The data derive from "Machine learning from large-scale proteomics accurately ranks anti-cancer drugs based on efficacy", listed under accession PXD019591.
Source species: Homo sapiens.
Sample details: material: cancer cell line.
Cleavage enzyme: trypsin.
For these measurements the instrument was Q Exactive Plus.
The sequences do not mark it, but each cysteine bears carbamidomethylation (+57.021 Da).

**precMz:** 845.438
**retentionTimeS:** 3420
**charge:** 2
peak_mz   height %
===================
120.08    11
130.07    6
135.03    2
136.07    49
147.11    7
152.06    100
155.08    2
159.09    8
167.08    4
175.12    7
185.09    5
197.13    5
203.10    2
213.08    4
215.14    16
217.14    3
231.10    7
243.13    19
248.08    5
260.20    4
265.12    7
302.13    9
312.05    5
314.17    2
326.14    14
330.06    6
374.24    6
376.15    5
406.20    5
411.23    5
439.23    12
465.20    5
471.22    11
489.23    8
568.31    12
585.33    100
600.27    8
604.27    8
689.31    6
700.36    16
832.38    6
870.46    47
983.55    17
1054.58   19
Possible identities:
  ELYTEALGIDPNNIK, 99%
Modified residues: none
Chemical formula: C75H120N18O26
Calculated monoisotopic mass: 1688.8621 Da
Matched intensity: 58%
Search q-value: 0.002
Observed mass: 1688.861 Da
Termini: one end was not made by the enzyme
Interpreted peaks: 585.33 is y5+, 870.46 is y8+, 243.13 is b2+, 1054.58 is y10+, 983.55 is y9+, 215.14 is a2+, 700.36 is y6+, 326.14 is internal PNN, 439.23 is internal PNNI, 568.31 is y5-NH3+, 302.13 is internal TEA, 489.23 is b4-H2O+, 265.12 is internal YT, 231.10 is internal TE, 147.11 is y1+, 374.24 is y3+, 689.31 is b6-H2O+, 185.09 is internal DP-CO, 406.20 is b3+, 465.20 is internal YTEA, 260.20 is y2+, 213.08 is internal DP, 203.10 is internal TE-CO, 314.17 is internal EAL